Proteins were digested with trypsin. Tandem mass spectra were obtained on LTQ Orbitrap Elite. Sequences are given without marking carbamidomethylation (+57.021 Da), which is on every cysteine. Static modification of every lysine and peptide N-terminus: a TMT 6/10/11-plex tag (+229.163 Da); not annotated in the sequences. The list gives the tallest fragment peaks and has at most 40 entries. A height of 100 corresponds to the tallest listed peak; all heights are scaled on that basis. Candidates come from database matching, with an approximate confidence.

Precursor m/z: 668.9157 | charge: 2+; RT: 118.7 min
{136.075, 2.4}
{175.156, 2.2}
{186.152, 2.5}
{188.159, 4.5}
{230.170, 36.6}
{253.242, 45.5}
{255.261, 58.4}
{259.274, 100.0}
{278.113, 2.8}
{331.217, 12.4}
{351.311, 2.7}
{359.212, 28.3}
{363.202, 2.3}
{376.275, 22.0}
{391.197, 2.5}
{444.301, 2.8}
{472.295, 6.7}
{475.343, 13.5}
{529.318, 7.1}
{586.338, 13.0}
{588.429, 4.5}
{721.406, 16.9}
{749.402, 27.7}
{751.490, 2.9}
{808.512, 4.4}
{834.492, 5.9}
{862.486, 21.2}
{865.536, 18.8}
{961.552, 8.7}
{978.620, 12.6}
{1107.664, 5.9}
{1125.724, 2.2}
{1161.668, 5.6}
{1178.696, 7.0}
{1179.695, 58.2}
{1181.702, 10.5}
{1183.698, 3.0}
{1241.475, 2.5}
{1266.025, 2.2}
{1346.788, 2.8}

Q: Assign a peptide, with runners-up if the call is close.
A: EIGGYIVK
Posterior probability: 90%
Alternative assignments: EIGGYLVK (5%)

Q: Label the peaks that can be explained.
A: [(230.170, "cleaved tag"), (359.212, "b(1)"), (749.402, "b(5)"), (376.275, "y(1)"), (862.486, "b(6)"), (865.536, "y(6)"), (721.406, "a(5)"), (475.343, "y(2)"), (586.338, "b(4)"), (978.620, "y(7)"), (331.217, "a(1)"), (961.552, "b(7)"), (529.318, "b(3)"), (472.295, "b(2)"), (834.492, "a(6)"), (588.429, "y(3)"), (808.512, "y(5)"), (751.490, "y(4)"), (278.113, "int. GGY"), (444.301, "a(2)"), (391.197, "int. IGGY"), (136.075, "Y immonium")]

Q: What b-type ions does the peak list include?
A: b1, b2, b3, b4, b5, b6 and b7.

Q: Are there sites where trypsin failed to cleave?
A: No, none.

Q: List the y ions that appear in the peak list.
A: y1, y2, y3, y4, y5, y6 and y7.